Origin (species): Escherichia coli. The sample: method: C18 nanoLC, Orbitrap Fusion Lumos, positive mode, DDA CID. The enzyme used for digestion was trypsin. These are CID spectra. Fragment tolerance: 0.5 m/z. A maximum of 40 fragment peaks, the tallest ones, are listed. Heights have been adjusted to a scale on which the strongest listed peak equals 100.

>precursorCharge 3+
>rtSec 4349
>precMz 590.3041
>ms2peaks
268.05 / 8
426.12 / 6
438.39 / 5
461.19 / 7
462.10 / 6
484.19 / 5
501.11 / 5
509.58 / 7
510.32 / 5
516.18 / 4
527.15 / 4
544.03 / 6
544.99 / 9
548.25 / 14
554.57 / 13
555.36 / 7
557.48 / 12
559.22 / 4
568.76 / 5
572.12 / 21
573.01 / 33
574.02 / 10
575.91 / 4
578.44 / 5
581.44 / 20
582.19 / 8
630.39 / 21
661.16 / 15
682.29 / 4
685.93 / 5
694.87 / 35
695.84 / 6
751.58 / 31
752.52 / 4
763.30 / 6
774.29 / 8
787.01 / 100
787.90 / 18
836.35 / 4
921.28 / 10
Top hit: [Delta:H(2)C(2)]-VAALEGDVLGSYQHGAR - unlikely
Precursor neutral mass: 1767.890 Da
Identified fragments:
b3: 268.05
y8²⁺: 438.39
b5: 510.32
y12²⁺: 630.39
b7: 682.29
y13²⁺: 694.87
y14²⁺: 751.58
y15²⁺: 787.01